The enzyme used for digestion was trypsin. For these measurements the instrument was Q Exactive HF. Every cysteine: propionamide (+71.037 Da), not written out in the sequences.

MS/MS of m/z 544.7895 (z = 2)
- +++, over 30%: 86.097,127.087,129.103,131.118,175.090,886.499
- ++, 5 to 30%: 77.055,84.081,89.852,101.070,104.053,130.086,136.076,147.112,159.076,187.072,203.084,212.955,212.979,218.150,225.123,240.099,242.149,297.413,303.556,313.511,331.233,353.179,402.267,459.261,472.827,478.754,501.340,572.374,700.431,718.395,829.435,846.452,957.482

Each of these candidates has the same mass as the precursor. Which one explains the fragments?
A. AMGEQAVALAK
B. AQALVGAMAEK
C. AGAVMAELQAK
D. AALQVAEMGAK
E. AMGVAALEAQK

Selected: A, AMGEQAVALAK.

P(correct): 99%
Assignments: 147.11 is y1; 218.15 is y2; 331.23 is y3; 402.27 is y4; 501.34 is y5; 572.37 is y6; 700.43 is y7; 886.50 is y9; 203.08 is b2; 129.10 is y1-18; 130.09 is y1-17; 175.09 is a2; 159.08 is int(GE-28); 187.07 is int(GE); 242.15 is int(AVA); 84.08 is immonium K-17; 86.10 is immonium L/I; 101.07 is immonium Q; 104.05 is immonium M